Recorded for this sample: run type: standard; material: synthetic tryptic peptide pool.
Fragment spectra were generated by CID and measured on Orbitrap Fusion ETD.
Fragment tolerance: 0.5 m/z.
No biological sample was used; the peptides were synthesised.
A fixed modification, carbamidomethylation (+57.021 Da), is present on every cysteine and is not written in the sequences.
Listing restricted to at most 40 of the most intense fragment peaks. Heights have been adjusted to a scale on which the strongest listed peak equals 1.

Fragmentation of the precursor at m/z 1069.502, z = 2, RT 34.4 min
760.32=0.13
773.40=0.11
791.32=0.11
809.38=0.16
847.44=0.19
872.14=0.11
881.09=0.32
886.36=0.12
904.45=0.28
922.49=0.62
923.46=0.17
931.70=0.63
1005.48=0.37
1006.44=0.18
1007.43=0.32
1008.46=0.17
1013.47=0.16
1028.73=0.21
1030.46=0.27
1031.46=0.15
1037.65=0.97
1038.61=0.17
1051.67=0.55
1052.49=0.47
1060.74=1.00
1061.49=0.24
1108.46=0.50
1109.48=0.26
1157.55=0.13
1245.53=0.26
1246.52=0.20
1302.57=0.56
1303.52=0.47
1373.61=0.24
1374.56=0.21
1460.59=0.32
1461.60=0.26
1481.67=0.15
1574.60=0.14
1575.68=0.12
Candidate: IYTWNSAGHTCSSWNVVR, high, 99%
Modifications: only the fixed ones; Molecular formula: C94H136N28O28S; Explained intensity: 56%; Bond coverage: 11 of 17; Order not shown by the fragments: I1-Y2, S13-R18
Peaks accounted for:
760.32	y6
847.44	y7
881.09	y15²⁺
931.70	y16²⁺
1007.43	y8
1008.46	y8+i
1030.46	b9
1031.46	b9+i
1060.74	precursor-H2O²⁺
1108.46	y9
1109.48	y9+i
1245.53	y10
1246.52	y10+i
1302.57	y11
1303.52	y11+i
1373.61	y12
1374.56	y12+i
1460.59	y13
1461.60	y13+i
1574.60	y14
1575.68	y14+i